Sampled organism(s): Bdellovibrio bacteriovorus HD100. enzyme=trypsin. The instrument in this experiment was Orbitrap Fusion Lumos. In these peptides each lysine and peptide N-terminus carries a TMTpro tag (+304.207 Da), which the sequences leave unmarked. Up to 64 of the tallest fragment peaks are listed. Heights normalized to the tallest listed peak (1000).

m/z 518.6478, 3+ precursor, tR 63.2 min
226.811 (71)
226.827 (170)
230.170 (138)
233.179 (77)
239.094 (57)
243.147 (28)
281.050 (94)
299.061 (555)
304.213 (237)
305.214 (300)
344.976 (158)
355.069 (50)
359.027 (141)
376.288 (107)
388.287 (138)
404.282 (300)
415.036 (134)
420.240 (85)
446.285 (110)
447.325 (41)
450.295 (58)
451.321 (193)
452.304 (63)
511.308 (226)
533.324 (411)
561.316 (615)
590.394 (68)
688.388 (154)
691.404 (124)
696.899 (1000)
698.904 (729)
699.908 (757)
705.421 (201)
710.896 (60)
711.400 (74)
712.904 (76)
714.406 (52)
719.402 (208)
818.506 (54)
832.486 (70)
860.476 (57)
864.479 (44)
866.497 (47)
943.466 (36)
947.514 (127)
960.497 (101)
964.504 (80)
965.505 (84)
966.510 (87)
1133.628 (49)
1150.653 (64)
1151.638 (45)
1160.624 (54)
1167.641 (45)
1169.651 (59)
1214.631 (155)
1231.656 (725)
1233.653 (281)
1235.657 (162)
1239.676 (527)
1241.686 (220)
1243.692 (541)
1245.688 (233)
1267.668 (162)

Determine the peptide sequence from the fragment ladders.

A neutral mass of 1552.922 Da follows from the precursor at m/z 518.6478 with charge 3+.

b-ion ladder, read starting at the N-terminus, from a single proton (1.007):
b1 404.282: +403.275 = V with the terminal +304.21
b2 533.324: +129.042 = E
b3 719.402: +186.078 = W
b4 832.486: +113.084 = L/I
b5 947.514: +115.028 = D
From: last b ion; to: whole peptide (MH+ - H2O); difference: 588.40 = maybe K(+304.21) + R; order not shown

What the steps support is VEWLD{588.40}; they leave the rest open. Any L could be I.

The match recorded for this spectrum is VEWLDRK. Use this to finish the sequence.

RK[TMTpro] weighs 588.403, for the gap of 588.40.
Peptide mass: 1552.922 Da (calculated).

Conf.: confident, 99%
Fragment assignments: 451.321 y1 +K | 304.213 y2++ +R | 511.308 y5++ +WLD | 1150.653 y6 +E | 404.282 b1 +V | 533.324 b2 +E | 719.402 b3 +W | 832.486 b4 +L | 947.514 b5 +D | 590.394 y2-NH3 | 705.421 y3-NH3 | 818.506 y4-NH3 | 1133.628 y6-NH3 | 376.288 a1 | 691.404 a3 | 305.214 intact tag